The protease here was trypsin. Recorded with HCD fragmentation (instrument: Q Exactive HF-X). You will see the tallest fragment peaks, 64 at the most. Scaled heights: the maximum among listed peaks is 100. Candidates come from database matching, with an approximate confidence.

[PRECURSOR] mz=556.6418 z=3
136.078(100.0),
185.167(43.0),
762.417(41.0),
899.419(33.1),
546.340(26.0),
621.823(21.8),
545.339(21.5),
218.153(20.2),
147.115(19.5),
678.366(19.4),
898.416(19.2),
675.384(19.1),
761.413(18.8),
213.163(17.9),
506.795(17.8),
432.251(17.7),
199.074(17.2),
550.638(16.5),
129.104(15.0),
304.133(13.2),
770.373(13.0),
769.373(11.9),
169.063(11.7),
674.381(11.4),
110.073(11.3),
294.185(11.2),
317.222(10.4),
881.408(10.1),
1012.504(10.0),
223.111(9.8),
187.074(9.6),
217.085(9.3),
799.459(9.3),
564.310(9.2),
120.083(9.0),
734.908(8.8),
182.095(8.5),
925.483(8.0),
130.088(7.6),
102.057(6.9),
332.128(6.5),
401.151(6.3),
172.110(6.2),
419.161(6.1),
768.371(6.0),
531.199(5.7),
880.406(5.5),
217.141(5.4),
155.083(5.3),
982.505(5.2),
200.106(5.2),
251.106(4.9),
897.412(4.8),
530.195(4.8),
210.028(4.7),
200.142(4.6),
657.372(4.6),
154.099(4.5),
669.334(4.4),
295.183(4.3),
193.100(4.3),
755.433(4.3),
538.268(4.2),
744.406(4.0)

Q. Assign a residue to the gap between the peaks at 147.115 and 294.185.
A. The spacing comes out at 147.070. That corresponds to phenylalanine (F), residue mass 147.068.

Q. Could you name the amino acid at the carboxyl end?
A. K = lysine.

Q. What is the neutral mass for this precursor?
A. The calculation (m/z − 1.00728) × 3 returns 1666.904 Da.

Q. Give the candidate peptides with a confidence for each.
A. QAIIDDGRPAVTHFK (very strong)

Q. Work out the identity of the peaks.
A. 110.07 = H immonium; 120.08 = F immonium; 129.10 = y1-H2O+; 130.09 = y1-NH3+; 147.12 = y1+; 172.11 = a2+; 182.10 = b2-H2O+; 200.11 = b2+; 294.19 = y2+; 295.18 = b3-H2O+; 506.80 = y9++; 550.64 = parent-H2O+++; 564.31 = y10++; 621.82 = y11++; 678.37 = y12++; 734.91 = y13++; 799.46 = y7+